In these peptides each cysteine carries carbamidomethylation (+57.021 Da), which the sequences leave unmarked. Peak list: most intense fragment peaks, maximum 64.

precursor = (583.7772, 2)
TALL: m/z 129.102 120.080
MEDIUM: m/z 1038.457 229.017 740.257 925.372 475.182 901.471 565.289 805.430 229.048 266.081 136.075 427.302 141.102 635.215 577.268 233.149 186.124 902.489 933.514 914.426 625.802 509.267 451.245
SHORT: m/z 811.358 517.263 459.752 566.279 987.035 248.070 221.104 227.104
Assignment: KLGKPDFDCS
Confidence: 90%
Mods: only the fixed ones
Precursor mass error: -3.4 ppm
Explained intensity: 37%
Protein: FAD-linked sulfhydryl oxidase ALR (GFER, P55789)
Residues: 180-189
Organism: Homo sapiens
Neutral mass: 1165.540 Da
Stretches of unproven order: G3-K4, P5-D8, C9-S10
Peak assignments: F immonium = 120.08, y2-H2O = 248.07, y2 = 266.08, b4 = 427.30, b8++ = 451.25, PDFD internal = 475.18, PDFDC internal = 635.22, y6 = 740.26, b8 = 901.47, y8 = 925.37, y9 = 1038.46

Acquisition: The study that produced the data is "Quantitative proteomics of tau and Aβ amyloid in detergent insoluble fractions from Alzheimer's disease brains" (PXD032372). The sample was taken from Homo sapiens. Conditions of this sample: material: frontal cortex; clinical group: Alzheimer's disease. For digestion, Lys-N was used. Acquisition: HCD on Orbitrap Eclipse.